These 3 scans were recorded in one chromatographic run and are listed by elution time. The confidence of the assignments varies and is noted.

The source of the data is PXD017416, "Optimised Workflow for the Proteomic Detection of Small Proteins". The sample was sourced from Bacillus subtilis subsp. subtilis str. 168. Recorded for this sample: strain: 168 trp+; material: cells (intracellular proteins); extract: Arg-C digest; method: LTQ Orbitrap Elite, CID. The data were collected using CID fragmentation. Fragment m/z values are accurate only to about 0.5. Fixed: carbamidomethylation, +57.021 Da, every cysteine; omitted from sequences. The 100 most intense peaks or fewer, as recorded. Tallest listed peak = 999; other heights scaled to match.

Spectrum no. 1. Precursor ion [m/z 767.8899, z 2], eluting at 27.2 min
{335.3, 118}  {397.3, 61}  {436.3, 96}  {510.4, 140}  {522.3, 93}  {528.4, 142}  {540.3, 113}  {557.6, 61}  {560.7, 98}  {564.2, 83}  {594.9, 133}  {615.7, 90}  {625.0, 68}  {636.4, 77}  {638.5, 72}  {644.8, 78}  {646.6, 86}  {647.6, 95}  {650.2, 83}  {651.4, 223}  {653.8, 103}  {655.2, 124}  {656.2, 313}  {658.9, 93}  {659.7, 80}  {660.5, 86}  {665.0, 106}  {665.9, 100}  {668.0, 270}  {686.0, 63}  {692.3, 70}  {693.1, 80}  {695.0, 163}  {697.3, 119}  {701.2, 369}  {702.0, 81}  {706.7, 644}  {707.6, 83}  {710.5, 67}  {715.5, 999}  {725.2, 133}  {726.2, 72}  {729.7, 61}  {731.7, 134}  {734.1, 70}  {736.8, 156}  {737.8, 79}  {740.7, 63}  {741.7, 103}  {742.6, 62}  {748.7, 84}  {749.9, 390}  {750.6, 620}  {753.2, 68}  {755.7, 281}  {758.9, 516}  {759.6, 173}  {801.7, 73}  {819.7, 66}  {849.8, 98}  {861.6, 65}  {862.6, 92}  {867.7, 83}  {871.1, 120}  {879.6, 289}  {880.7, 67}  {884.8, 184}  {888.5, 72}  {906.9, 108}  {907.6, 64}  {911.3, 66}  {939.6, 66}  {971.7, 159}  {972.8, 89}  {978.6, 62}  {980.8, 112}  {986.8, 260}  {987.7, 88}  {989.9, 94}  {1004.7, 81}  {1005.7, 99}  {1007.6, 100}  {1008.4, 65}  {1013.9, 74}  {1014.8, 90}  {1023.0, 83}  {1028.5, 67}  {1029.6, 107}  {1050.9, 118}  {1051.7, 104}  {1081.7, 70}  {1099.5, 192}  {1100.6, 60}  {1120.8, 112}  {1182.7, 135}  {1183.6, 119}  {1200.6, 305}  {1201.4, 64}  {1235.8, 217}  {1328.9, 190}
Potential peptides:
1) SLVN[+0.9840]LQNNSQTKTS - 0.98
Protein's organism: Bacillus subtilis; Measured neutral mass: 1533.765 Da; Order not shown by the fragments: S1-L2, T13-S14
Assignments:
335.3  y3
397.3  b4-H2O
436.3  y4
510.4  b5-H2O
528.4  b5
638.5  b6-H2O
651.4  y6
656.2  b6
668.0  y12++
715.5  b13++ or y13-H2O++
758.9  parent-H2O++
861.6  y8-H2O
879.6  y8
880.7  y8 isotope
971.7  b9
972.8  b9 isotope
1007.6  y9
1081.7  b10-H2O
1099.5  b10
1100.6  b10 isotope
1120.8  y10
1182.7  b11-H2O
1183.6  b11-H2O isotope
1200.6  b11
1235.8  y11
1328.9  b12

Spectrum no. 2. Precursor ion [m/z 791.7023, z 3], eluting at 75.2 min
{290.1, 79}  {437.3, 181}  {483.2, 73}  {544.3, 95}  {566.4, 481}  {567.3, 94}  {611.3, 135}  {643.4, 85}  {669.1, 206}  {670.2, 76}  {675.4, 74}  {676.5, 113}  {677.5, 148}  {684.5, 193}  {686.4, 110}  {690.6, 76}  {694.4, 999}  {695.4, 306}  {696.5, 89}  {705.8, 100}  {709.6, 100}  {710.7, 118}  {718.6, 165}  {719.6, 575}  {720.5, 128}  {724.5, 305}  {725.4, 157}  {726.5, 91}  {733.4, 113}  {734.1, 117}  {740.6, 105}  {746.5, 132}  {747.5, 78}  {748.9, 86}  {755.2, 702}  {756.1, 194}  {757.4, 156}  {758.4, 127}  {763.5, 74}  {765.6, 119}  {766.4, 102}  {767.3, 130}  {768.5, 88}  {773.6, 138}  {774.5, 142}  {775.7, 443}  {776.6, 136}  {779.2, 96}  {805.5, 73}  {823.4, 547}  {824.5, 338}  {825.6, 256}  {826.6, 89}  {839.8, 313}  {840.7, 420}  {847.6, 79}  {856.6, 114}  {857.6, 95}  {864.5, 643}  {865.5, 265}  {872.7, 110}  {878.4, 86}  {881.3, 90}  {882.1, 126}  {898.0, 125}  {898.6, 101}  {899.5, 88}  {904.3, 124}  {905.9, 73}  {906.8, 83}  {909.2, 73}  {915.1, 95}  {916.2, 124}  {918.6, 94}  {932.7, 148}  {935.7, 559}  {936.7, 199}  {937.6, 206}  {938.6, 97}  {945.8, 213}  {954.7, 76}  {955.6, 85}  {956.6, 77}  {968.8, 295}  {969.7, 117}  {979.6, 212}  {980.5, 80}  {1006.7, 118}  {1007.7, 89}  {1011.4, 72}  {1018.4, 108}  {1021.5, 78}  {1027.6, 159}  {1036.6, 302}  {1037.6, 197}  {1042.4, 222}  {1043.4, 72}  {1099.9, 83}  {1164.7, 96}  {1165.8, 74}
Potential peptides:
1) DGFYQIVNVQ[+0.9840]SDAAAVQEFDR - 0.80
2) DGFYQIVN[+0.9840]VQSDAAAVQEFDR - 0.05
Protein's organism: Bacillus subtilis; Measured neutral mass: 2372.085 Da
Assignments under the best match:
437.3  y3
483.2  b4
566.4  y4
567.3  y4 isotope
611.3  b5
675.4  b12-H2O++
684.5  b12++
694.4  y5
695.4  y5 isotope
724.5  b6
725.4  b6 isotope
755.2  b14++
775.7  y14++
805.5  b7-H2O
823.4  b7
824.5  b7 isotope
840.7  b16++
864.5  y7
865.5  y7 isotope
882.1  y16++
918.6  y8-NH3
935.7  y8
936.7  y8 isotope
1006.7  y9
1007.7  y9 isotope
1027.6  y18++
1036.6  b9
1037.6  b9 isotope

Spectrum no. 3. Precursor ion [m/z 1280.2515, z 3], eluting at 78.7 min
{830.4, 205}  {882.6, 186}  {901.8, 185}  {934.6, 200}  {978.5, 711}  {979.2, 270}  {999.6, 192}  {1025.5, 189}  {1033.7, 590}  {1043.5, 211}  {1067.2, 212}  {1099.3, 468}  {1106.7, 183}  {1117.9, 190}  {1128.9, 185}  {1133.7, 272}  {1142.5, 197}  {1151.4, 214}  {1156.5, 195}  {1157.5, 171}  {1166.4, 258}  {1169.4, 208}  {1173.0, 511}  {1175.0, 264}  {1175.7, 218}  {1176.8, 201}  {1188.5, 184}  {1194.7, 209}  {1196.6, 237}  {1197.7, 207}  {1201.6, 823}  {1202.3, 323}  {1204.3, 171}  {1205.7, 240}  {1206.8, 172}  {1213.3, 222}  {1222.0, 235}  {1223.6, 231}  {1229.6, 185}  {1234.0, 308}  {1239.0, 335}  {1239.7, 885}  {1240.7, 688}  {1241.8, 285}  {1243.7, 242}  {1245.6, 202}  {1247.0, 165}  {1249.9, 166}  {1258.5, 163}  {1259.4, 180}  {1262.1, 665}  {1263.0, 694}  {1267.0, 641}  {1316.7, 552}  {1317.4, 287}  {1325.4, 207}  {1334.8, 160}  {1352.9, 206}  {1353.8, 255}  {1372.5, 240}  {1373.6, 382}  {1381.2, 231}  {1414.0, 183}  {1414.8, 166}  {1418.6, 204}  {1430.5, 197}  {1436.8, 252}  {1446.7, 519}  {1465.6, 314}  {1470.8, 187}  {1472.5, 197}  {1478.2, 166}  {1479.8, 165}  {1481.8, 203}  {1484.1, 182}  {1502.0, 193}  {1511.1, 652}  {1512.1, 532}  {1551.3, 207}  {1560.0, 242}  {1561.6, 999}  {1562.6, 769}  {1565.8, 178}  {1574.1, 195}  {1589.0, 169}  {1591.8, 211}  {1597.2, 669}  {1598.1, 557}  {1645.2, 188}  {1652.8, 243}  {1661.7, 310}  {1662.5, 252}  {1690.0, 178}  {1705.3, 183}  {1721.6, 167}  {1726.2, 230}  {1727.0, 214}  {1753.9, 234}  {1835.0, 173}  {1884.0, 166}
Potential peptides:
1) GISEEEATEM[+15.9949]IVMGFIEPFTKELPMEYAVEMN[+0.9840]R picked at isotope +1 - 0.90
Protein's organism: Bacillus subtilis; Measured neutral mass: 3837.733 Da (M+1 peak); Order not shown by the fragments: G1-E5, P18-M25, A28-R33
Assignments:
978.5  y16++
1099.3  y18++
1173.0  y19++
1201.6  y20++
1267.0  y21++
1316.7  y22++
1373.6  y23++
1414.0  b25++
1418.6  b13-H2O
1436.8  b13
1446.7  y24++
1478.2  b26++
1511.1  y25++
1560.0  b27++
1561.6  y26++
1597.2  y27++
1661.7  y28++
1753.9  b16